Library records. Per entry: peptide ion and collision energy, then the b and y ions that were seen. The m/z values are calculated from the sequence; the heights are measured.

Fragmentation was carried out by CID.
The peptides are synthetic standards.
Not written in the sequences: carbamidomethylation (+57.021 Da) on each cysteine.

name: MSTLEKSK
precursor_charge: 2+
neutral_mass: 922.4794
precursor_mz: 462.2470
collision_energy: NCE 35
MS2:
    pic 147.113 / 131 = y1
    pic 219.080 / 276 = b2
    pic 234.145 / 154 = y2
    pic 246.145 / 63 = y4^2
    pic 320.127 / 78 = b3
    pic 353.211 / 341 = y6^2
    pic 362.240 / 270 = y3
    pic 389.194 / 115 = b7^2
    pic 396.727 / 390 = y7^2
    pic 433.212 / 190 = b4
    pic 491.282 / 346 = y4
    pic 562.254 / 115 = b5
    pic 604.366 / 400 = y5
    pic 690.349 / 57 = b6
    pic 705.414 / 999 = y6
    pic 777.381 / 214 = b7
    pic 792.446 / 563 = y7

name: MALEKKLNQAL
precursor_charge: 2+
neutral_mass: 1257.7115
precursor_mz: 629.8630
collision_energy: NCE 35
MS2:
    pic 203.085 / 224 = b2
    pic 203.139 / 224 = y2
    pic 287.157 / 15 = b5^2
    pic 316.169 / 290 = b3
    pic 331.198 / 40 = y3
    pic 351.204 / 5 = b6^2
    pic 407.746 / 56 = b7^2
    pic 407.761 / 56 = y7^2
    pic 445.212 / 320 = b4
    pic 445.241 / 320 = y4
    pic 464.768 / 42 = b8^2
    pic 472.282 / 72 = y8^2
    pic 528.797 / 999 = b9^2
    pic 528.824 / 999 = y9^2
    pic 558.325 / 47 = y5
    pic 564.316 / 772 = b10^2
    pic 564.343 / 772 = y10^2
    pic 573.307 / 465 = b5
    pic 686.420 / 341 = y6
    pic 701.401 / 134 = b6
    pic 814.486 / 825 = b7
    pic 814.515 / 825 = y7
    pic 928.528 / 129 = b8
    pic 943.557 / 339 = y8
    pic 1056.587 / 147 = b9
    pic 1056.641 / 147 = y9
    pic 1127.624 / 49 = b10
    pic 1127.678 / 49 = y10

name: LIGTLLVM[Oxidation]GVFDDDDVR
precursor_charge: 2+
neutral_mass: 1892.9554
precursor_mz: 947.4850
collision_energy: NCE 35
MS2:
    pic 274.187 / 76 = y2
    pic 284.197 / 5 = b3
    pic 385.245 / 69 = b4
    pic 389.214 / 47 = y3
    pic 490.720 / 3 = y8^2
    pic 498.329 / 111 = b5
    pic 504.241 / 86 = y4
    pic 519.230 / 23 = y9^2
    pic 592.748 / 23 = y10^2
    pic 611.413 / 92 = b6
    pic 619.268 / 163 = y5
    pic 642.282 / 34 = y11^2
    pic 698.824 / 30 = y12^2
    pic 710.481 / 182 = b7
    pic 734.295 / 355 = y6
    pic 755.366 / 52 = y13^2
    pic 805.890 / 53 = y14^2
    pic 834.401 / 221 = y15^2
    pic 857.516 / 181 = b8
    pic 881.364 / 999 = y7
    pic 890.943 / 49 = y16^2
    pic 914.538 / 69 = b9
    pic 980.432 / 151 = y8
    pic 1013.606 / 264 = b10
    pic 1037.453 / 893 = y9
    pic 1160.675 / 144 = b11
    pic 1184.489 / 998 = y10
    pic 1275.702 / 108 = b12
    pic 1283.557 / 748 = y11
    pic 1390.729 / 81 = b13
    pic 1396.641 / 482 = y12
    pic 1505.756 / 49 = b14
    pic 1509.725 / 133 = y13
    pic 1610.773 / 11 = y14
    pic 1620.783 / 132 = b15
    pic 1667.795 / 50 = y15
    pic 1719.851 / 66 = b16

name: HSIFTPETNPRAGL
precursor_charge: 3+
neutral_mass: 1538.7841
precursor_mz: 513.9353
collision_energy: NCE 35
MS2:
    pic 189.123 / 22 = y2
    pic 225.098 / 24 = b2
    pic 243.129 / 37 = b4^2
    pic 257.161 / 152 = y5^2
    pic 260.160 / 63 = y3
    pic 293.653 / 78 = b5^2
    pic 314.182 / 112 = y6^2
    pic 338.182 / 30 = b3
    pic 342.179 / 54 = b6^2
    pic 364.706 / 391 = y7^2
    pic 406.701 / 320 = b7^2
    pic 416.262 / 75 = y4
    pic 429.227 / 51 = y8^2
    pic 457.224 / 573 = b8^2
    pic 477.754 / 921 = y9^2
    pic 485.251 / 344 = b4
    pic 513.314 / 47 = y5
    pic 514.246 / 22 = b9^2
    pic 528.278 / 56 = y10^2
    pic 562.772 / 22 = b10^2
    pic 586.298 / 999 = b5
    pic 601.812 / 50 = y11^2
    pic 627.357 / 339 = y6
    pic 640.823 / 426 = b11^2
    pic 658.354 / 154 = y12^2
    pic 676.341 / 125 = b12^2
    pic 683.351 / 31 = b6
    pic 704.852 / 961 = b13^2
    pic 728.405 / 221 = y7
    pic 812.394 / 270 = b7
    pic 857.448 / 53 = y8
    pic 913.441 / 65 = b8
    pic 954.500 / 20 = y9
    pic 1027.484 / 33 = b9

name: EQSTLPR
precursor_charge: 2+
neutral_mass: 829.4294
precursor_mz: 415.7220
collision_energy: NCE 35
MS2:
    pic 175.119 / 28 = y1
    pic 258.108 / 44 = b2
    pic 272.172 / 999 = y2
    pic 287.171 / 21 = y5^2
    pic 345.140 / 8 = b3
    pic 351.201 / 4 = y6^2
    pic 385.256 / 351 = y3
    pic 446.188 / 5 = b4
    pic 486.303 / 81 = y4
    pic 559.272 / 15 = b5
    pic 573.336 / 215 = y5
    pic 656.325 / 3 = b6
    pic 701.394 / 2 = y6

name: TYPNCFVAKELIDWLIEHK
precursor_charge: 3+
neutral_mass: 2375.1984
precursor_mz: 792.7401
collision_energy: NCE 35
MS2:
    pic 265.118 / 360 = b2
    pic 284.172 / 202 = y2
    pic 320.195 / 67 = y5^2
    pic 362.171 / 62 = b3
    pic 413.214 / 322 = y3
    pic 413.235 / 322 = y6^2
    pic 476.214 / 101 = b4
    pic 526.298 / 467 = y4
    pic 527.290 / 382 = y8^2
    pic 541.260 / 76 = b9^2
    pic 583.832 / 137 = y9^2
    pic 605.782 / 78 = b10^2
    pic 636.245 / 155 = b5
    pic 639.382 / 469 = y5
    pic 648.353 / 334 = y10^2
    pic 662.324 / 767 = b11^2
    pic 718.866 / 392 = b12^2
    pic 747.919 / 953 = y12^2
    pic 776.379 / 656 = b13^2
    pic 797.454 / 103 = y13^2
    pic 825.462 / 993 = y6
    pic 869.419 / 233 = b14^2
    pic 870.988 / 547 = y14^2
    pic 882.381 / 103 = b7
    pic 925.961 / 340 = b15^2
    pic 940.489 / 999 = y7
    pic 951.003 / 538 = y15^2
    pic 953.419 / 192 = b8
    pic 982.503 / 292 = b16^2
    pic 1008.025 / 884 = y16^2
    pic 1053.573 / 446 = y8
    pic 1081.514 / 139 = b9
    pic 1166.657 / 162 = y9
    pic 1210.556 / 132 = b10
    pic 1295.699 / 161 = y10
    pic 1323.640 / 254 = b11
    pic 1423.794 / 12 = y11
    pic 1436.724 / 42 = b12
    pic 1494.832 / 17 = y12
    pic 1551.751 / 70 = b13
    pic 1740.968 / 8 = y14

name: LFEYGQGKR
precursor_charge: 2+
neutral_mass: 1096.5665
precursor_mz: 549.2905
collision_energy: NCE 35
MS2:
    pic 175.119 / 70 = y1
    pic 261.160 / 343 = b2
    pic 273.161 / 7 = y5^2
    pic 303.214 / 14 = y2
    pic 354.693 / 61 = y6^2
    pic 360.235 / 128 = y3
    pic 390.202 / 205 = b3
    pic 419.214 / 448 = y7^2
    pic 462.235 / 2 = b8^2
    pic 488.294 / 72 = y4
    pic 492.749 / 695 = y8^2
    pic 545.315 / 263 = y5
    pic 553.266 / 9 = b4
    pic 610.287 / 15 = b5
    pic 708.379 / 759 = y6
    pic 738.346 / 37 = b6
    pic 795.367 / 17 = b7
    pic 837.421 / 999 = y7
    pic 923.462 / 57 = b8
    pic 984.490 / 52 = y8

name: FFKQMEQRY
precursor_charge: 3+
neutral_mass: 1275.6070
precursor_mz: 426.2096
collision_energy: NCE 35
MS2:
    pic 182.081 / 737 = y1
    pic 212.123 / 1 = b3^2
    pic 233.624 / 4 = y3^2
    pic 276.152 / 39 = b4^2
    pic 295.144 / 140 = b2
    pic 298.145 / 11 = y4^2
    pic 338.182 / 39 = y2
    pic 341.673 / 23 = b5^2
    pic 363.666 / 52 = y5^2
    pic 406.194 / 132 = b6^2
    pic 466.241 / 337 = y3
    pic 470.223 / 156 = b7^2
    pic 491.742 / 999 = y7^2
    pic 548.274 / 94 = b8^2
    pic 551.298 / 62 = b4
    pic 565.277 / 673 = y8^2
    pic 595.283 / 135 = y4
    pic 682.338 / 24 = b5
    pic 726.324 / 26 = y5
    pic 811.381 / 5 = b6
    pic 854.383 / 34 = y6

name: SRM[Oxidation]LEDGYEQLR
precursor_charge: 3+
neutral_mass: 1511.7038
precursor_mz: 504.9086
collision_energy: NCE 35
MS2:
    pic 175.119 / 116 = y1
    pic 196.092 / 6 = b3^2
    pic 208.634 / 24 = y3^2
    pic 244.140 / 14 = b2
    pic 252.634 / 11 = b4^2
    pic 273.156 / 81 = y4^2
    pic 288.203 / 167 = y2
    pic 317.155 / 172 = b5^2
    pic 354.687 / 159 = y5^2
    pic 374.668 / 130 = b6^2
    pic 383.198 / 144 = y6^2
    pic 391.176 / 38 = b3
    pic 403.179 / 155 = b7^2
    pic 416.262 / 513 = y3
    pic 440.712 / 226 = y7^2
    pic 484.711 / 979 = b8^2
    pic 504.260 / 1 = b4
    pic 505.233 / 1 = y8^2
    pic 545.304 / 999 = y4
    pic 549.232 / 240 = b9^2
    pic 561.775 / 4 = y9^2
    pic 613.261 / 151 = b10^2
    pic 633.302 / 180 = b5
    pic 635.293 / 45 = y10^2
    pic 669.803 / 160 = b11^2
    pic 708.367 / 108 = y5
    pic 713.343 / 9 = y11^2
    pic 748.329 / 108 = b6
    pic 765.389 / 91 = y6
    pic 805.351 / 94 = b7
    pic 880.416 / 131 = y7
    pic 968.414 / 31 = b8
    pic 1009.458 / 2 = y8
    pic 1097.457 / 4 = b9

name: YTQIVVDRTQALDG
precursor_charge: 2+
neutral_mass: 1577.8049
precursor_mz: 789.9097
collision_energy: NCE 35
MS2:
    pic 265.118 / 10 = b2
    pic 304.150 / 46 = y3
    pic 375.187 / 115 = y4
    pic 393.177 / 77 = b3
    pic 438.215 / 2 = y8^2
    pic 488.267 / 24 = b8^2
    pic 503.246 / 51 = y5
    pic 506.261 / 135 = b4
    pic 537.283 / 8 = y10^2
    pic 593.825 / 44 = y11^2
    pic 602.820 / 58 = b10^2
    pic 604.294 / 97 = y6
    pic 605.329 / 209 = b5
    pic 638.338 / 675 = b11^2
    pic 657.854 / 95 = y12^2
    pic 694.880 / 999 = b12^2
    pic 704.398 / 129 = b6
    pic 708.378 / 15 = y13^2
    pic 752.394 / 934 = b13^2
    pic 760.395 / 114 = y7
    pic 819.425 / 46 = b7
    pic 875.422 / 254 = y8
    pic 974.490 / 389 = y9
    pic 975.526 / 280 = b8
    pic 1073.559 / 281 = y10
    pic 1076.573 / 177 = b9
    pic 1186.643 / 82 = y11
    pic 1204.632 / 381 = b10
    pic 1275.669 / 225 = b11
    pic 1314.701 / 8 = y12
    pic 1388.753 / 18 = b12

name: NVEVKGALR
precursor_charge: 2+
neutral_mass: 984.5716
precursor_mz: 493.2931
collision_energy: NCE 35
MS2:
    pic 175.119 / 56 = y1
    pic 208.634 / 1 = y4^2
    pic 214.119 / 374 = b2
    pic 272.682 / 30 = y5^2
    pic 285.666 / 3 = b5^2
    pic 288.203 / 43 = y2
    pic 314.177 / 2 = b6^2
    pic 343.161 / 430 = b3
    pic 359.240 / 55 = y3
    pic 386.737 / 350 = y7^2
    pic 406.237 / 6 = b8^2
    pic 416.262 / 862 = y4
    pic 436.272 / 311 = y8^2
    pic 442.230 / 210 = b4
    pic 544.357 / 696 = y5
    pic 570.325 / 16 = b5
    pic 627.346 / 21 = b6
    pic 643.425 / 697 = y6
    pic 698.383 / 18 = b7
    pic 772.468 / 999 = y7
    pic 811.467 / 40 = b8
    pic 871.536 / 5 = y8

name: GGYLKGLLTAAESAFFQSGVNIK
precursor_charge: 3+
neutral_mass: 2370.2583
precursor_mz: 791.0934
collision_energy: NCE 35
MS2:
    pic 237.158 / 20 = y4^2
    pic 260.150 / 56 = b5^2
    pic 260.197 / 56 = y2
    pic 278.114 / 13 = b3
    pic 345.203 / 25 = b7^2
    pic 373.214 / 38 = y7^2
    pic 374.240 / 588 = y3
    pic 391.198 / 21 = b4
    pic 452.269 / 61 = b9^2
    pic 473.308 / 98 = y4
    pic 519.293 / 103 = b5
    pic 520.282 / 115 = y9^2
    pic 523.306 / 55 = b11^2
    pic 530.330 / 406 = y5
    pic 555.801 / 134 = y10^2
    pic 576.314 / 114 = b6
    pic 599.317 / 157 = y11^2
    pic 617.362 / 445 = y6
    pic 631.343 / 156 = b13^2
    pic 666.862 / 183 = b14^2
    pic 689.398 / 146 = b7
    pic 699.357 / 92 = y13^2
    pic 734.875 / 503 = y14^2
    pic 740.396 / 432 = b15^2
    pic 745.420 / 347 = y7
    pic 785.399 / 32 = y15^2
    pic 802.482 / 80 = b8
    pic 813.930 / 133 = b16^2
    pic 877.959 / 241 = b17^2
    pic 892.489 / 425 = y8
    pic 898.483 / 90 = y17^2
    pic 903.530 / 107 = b9
    pic 921.475 / 382 = b18^2
    pic 926.994 / 71 = y18^2
    pic 949.986 / 305 = b19^2
    pic 974.567 / 71 = b10
    pic 991.041 / 409 = y19^2
    pic 999.520 / 999 = b20^2
    pic 1039.557 / 499 = y9
    pic 1045.604 / 200 = b11
    pic 1047.583 / 166 = y20^2
    pic 1056.542 / 611 = b21^2
    pic 1110.594 / 139 = y10
    pic 1113.084 / 883 = b22^2
    pic 1157.626 / 36 = y22^2
    pic 1174.647 / 57 = b12
    pic 1197.626 / 38 = y11
    pic 1261.679 / 8 = b13
    pic 1326.669 / 13 = y12
    pic 1397.706 / 3 = y13
    pic 1626.853 / 7 = b16